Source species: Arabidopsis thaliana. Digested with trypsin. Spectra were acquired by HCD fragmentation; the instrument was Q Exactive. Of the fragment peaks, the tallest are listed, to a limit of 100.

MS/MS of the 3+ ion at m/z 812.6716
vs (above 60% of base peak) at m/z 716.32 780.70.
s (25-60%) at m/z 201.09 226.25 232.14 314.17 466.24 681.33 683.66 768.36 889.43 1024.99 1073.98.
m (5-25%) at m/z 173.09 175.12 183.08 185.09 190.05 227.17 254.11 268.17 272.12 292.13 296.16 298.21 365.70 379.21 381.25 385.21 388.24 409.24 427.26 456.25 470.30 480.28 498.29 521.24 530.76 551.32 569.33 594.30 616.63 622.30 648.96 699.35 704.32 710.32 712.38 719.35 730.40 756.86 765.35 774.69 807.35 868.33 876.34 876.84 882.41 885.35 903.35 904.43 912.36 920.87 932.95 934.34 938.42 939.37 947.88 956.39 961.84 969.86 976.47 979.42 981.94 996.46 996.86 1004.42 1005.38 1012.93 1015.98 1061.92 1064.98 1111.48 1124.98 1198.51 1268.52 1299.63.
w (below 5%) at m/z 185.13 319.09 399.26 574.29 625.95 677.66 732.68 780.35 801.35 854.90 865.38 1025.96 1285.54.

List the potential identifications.
* EAILAAGNES[Phospho]DSSDNNSSQSFGR - very likely
* EAILAAGNESDS[Phospho]SDNNSSQSFGR - long shot
Same sequence; the site is what is uncertain.

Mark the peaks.
314.17: b3
681.33: y6
201.09: b2
768.36: y7
232.14: y2
466.24: y4
882.41: y8
409.24: b4-H2O
594.30: y5
498.29: b5
379.21: y3
480.28: b5-H2O
427.26: b4
996.46: y9
175.12: y1
1111.48: y10
569.33: b6
920.87: y18-H3PO4++
296.16: b3-H2O
173.09: a2
885.35: y17-H3PO4++
956.39: y19-H3PO4++
183.08: b2-H2O
1198.51: y11
292.13: internal-SFG
996.86: y19-NH3++
1012.93: y20-H3PO4++
934.34: y17++
969.86: y18++
298.21: internal-AIL
470.30: a5
1005.38: y19++
1268.52: y12-NH3
1061.92: y20++
979.42: y9-NH3
551.32: b6-H2O
227.17: internal-IL
185.13: internal-AI
399.26: a4
1285.54: y12
865.38: y8-NH3